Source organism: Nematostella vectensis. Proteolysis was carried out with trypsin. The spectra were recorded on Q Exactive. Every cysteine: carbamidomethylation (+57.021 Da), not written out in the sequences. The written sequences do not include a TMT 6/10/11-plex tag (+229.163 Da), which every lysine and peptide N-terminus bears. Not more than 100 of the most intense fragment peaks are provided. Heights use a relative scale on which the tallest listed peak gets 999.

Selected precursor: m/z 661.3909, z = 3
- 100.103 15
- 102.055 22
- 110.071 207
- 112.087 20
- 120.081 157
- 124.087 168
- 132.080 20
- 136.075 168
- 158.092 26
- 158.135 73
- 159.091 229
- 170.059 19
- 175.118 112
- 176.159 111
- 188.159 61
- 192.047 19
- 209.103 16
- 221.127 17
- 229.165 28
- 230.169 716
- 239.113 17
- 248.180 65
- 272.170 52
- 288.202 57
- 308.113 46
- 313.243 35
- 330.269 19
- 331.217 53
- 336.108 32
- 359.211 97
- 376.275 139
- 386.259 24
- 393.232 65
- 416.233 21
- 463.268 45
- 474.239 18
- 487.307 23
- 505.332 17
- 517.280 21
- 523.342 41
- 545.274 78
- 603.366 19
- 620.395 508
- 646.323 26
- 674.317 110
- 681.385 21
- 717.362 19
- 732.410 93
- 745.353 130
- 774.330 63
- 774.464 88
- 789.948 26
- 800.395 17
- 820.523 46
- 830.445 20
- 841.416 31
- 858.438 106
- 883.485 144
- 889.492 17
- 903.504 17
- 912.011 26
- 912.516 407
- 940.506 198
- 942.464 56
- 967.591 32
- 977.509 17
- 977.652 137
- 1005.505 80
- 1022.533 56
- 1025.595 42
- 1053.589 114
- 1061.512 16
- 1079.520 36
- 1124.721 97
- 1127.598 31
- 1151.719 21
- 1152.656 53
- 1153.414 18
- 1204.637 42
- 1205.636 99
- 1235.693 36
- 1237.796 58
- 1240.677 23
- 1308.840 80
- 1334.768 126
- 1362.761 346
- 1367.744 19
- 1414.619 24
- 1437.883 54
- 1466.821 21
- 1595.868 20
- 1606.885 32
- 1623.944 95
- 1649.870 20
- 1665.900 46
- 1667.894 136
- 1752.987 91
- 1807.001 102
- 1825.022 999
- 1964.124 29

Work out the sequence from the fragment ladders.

The precursor sits at m/z 661.3909 with charge 3+, so the neutral mass is 1981.151 Da.

y ions, from the C-terminus, starting at water plus a proton (19.018):
y1 376.275: +357.257 = K(+229.16)
y2 523.342: +147.067 = F
y3 620.395: +97.053 = P
y4 977.652: +357.257 = K(+229.16)
y5 1124.721: +147.069 = F
y6 1237.796: +113.075 = L/I
y7 1308.840: +71.044 = A
y8 1437.883: +129.043 = E
y? 1623.944: +186.061 = a mass that would fit W, or A + D, or E + G
MH+ minus the last y ion: 358.21 = E with the terminal +229.16

For the b series, read from the N-terminus and start from a proton (1.007):
b1 359.211: +358.204 = E with the terminal +229.16
b2 416.233: +57.022 = G
b3 545.274: +129.041 = E
b4 674.317: +129.043 = E
b5 745.353: +71.036 = A
b6 858.438: +113.085 = L/I
b7 1005.505: +147.067 = F
b8 1362.761: +357.256 = K(+229.16)
b10 1606.885: +244.124 = a mass that would fit F + P, or L/I + M
From the last b ion to the whole peptide (MH+, less water): 357.26 = K(+229.16)

The match is the peptide EGEEALFKPFK. Its calculated mass is 1981.149 Da. Note that the steps do not separate L from I.

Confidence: secure
Annotated peaks: immonium E = 102.055; immonium F = 120.081; tag ion = 230.169; a1 = 331.217; b1 = 359.211; y1 = 376.275; b2 = 416.233; y2-H2O = 505.332; a3 = 517.280; y2 = 523.342; b3 = 545.274; y3-NH3 = 603.366; y3 = 620.395; a4 = 646.323; b4 = 674.317; a5 = 717.362; b5 = 745.353; a6 = 830.445; b6 = 858.438; a7 = 977.509; y4 = 977.652; b7 = 1005.505; y5 = 1124.721; y6 = 1237.796; y7 = 1308.840; a8 = 1334.768; b8 = 1362.761; y8 = 1437.883; b10 = 1606.885; y10 = 1623.944